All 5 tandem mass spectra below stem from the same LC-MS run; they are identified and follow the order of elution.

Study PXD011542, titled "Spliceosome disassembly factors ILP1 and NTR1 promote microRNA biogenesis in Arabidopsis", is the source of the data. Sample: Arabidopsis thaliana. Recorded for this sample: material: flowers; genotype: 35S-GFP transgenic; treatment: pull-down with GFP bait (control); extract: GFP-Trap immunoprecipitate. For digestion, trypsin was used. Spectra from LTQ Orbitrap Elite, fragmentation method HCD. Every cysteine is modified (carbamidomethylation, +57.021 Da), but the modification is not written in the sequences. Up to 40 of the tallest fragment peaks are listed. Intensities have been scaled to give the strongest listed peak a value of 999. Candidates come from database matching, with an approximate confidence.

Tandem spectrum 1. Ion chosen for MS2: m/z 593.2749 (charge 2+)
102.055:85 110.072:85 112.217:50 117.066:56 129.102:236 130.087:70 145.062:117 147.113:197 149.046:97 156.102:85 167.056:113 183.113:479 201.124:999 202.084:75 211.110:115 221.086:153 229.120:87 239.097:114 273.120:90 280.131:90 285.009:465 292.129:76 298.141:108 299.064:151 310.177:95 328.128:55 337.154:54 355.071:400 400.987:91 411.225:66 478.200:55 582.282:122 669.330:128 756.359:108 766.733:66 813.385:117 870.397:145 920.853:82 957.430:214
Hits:
1) EVSGGSSGNTYK, 0.99
Formula: C48H76N14O21
Share of listed intensity explained: 54%
Observed mass: 1184.535 Da
Peaks accounted for: y1 = 147.11, y2 = 310.18, y3 = 411.23, y5 = 582.28, y6 = 669.33, y7 = 756.36, y8 = 813.39, y9 = 870.40, y10 = 957.43, b2 = 229.12, y1-H2O = 129.10, y1-NH3 = 130.09, b2-H2O = 211.11, b3-H2O = 298.14, a1 = 102.06, a2 = 201.12, int(SG-CO) = 117.07, int(SG) = 145.06, int(SGG) = 202.08, int(GNT) = 273.12

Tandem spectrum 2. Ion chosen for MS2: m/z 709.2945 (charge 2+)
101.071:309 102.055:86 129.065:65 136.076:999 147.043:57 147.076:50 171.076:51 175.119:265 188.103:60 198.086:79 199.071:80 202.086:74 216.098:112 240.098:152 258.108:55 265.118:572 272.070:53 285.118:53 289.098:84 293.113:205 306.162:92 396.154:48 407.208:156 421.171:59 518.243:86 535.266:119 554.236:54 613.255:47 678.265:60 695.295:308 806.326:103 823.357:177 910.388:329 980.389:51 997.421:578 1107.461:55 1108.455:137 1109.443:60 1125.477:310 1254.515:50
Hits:
1) YEQSSQCQTMR, 0.99
Formula: C55H88N18O22S2
Share of listed intensity explained: 90%
Observed mass: 1416.574 Da
Peaks accounted for: y1 = 175.12, y2 = 306.16, y3 = 407.21, y4 = 535.27, y5 = 695.30, y6 = 823.36, y7 = 910.39, y8 = 997.42, y9 = 1125.48, y10 = 1254.52, b2 = 293.11, b3 = 421.17, y4-NH3 = 518.24, y5-NH3 = 678.27, y6-NH3 = 806.33, y8-NH3 = 980.39, y9-H2O = 1107.46, y9-NH3 = 1108.46, y9-H2O^2 = 554.24, a2 = 265.12, int(QS-CO) = 188.10, int(QS-H2O) = 198.09, int(QS) = 216.10, int(EQ-H2O) = 240.10, int(EQ) = 258.11, int(QC) = 289.10, imm. Q = 101.07, imm. E = 102.06, imm. Y = 136.08

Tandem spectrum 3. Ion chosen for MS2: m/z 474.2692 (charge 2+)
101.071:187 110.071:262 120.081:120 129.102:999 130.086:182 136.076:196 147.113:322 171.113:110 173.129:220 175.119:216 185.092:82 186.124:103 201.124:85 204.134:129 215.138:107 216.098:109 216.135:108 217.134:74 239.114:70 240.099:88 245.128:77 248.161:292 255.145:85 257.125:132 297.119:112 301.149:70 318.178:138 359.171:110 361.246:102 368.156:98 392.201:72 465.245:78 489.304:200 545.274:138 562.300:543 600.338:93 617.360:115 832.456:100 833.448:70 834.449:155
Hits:
1) IGSKPFNGK, 0.99
Formula: C43H70N12O12
Share of listed intensity explained: 49%
Observed mass: 946.524 Da
Peaks accounted for: y1 = 147.11, y2 = 204.13, y3 = 318.18, y4 = 465.25, y5 = 562.30, y8 = 834.45, b2 = 171.11, y1-H2O = 129.10, y1-NH3 = 130.09, y2-H2O = 186.12, y3-NH3 = 301.15, y5-NH3 = 545.27, int(PFN) = 359.17, imm. F = 120.08

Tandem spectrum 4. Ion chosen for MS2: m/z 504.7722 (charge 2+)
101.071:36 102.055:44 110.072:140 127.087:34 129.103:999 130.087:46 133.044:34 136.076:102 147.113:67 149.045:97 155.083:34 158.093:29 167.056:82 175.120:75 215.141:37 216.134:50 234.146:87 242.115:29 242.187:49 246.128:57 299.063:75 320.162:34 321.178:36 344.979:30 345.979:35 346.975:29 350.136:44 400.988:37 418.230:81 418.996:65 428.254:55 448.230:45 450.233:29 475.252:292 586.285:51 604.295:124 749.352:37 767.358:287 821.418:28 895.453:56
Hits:
1) IKYEGPSSK, 0.99
Formula: C45H73N11O15
Share of listed intensity explained: 70%
Observed mass: 1007.530 Da
Peaks accounted for: y1 = 147.11, y2 = 234.15, y3 = 321.18, y4 = 418.23, y5 = 475.25, y6 = 604.30, y7 = 767.36, y8 = 895.45, y8^2 = 448.23, b2 = 242.19, y1-H2O = 129.10, y1-NH3 = 130.09, y2-H2O = 216.13, y6-H2O = 586.29, y7-H2O = 749.35, int(GPS) = 242.12, int(YEG) = 350.14, imm. E = 102.06, imm. Y = 136.08

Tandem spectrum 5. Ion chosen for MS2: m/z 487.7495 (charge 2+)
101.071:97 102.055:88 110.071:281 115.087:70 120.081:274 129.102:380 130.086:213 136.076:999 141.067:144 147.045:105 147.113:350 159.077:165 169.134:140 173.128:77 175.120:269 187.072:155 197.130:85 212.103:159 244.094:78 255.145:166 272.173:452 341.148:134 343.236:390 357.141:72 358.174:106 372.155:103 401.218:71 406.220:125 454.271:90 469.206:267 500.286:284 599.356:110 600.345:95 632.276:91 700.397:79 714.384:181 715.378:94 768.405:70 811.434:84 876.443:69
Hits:
1) YPNEQPVK, 0.99
Formula: C44H67N11O14
Share of listed intensity explained: 51%
Observed mass: 973.484 Da
Peaks accounted for: y1 = 147.11, y3 = 343.24, y5 = 600.35, y6 = 714.38, y7 = 811.43, y7^2 = 406.22, b5 = 632.28, y1-H2O = 129.10, y1-NH3 = 130.09, y4-NH3 = 454.27, int(PNE) = 341.15, int(NEQ) = 372.16, int(PNEQ) = 469.21, imm. Q = 101.07, imm. E = 102.06, imm. Y = 136.08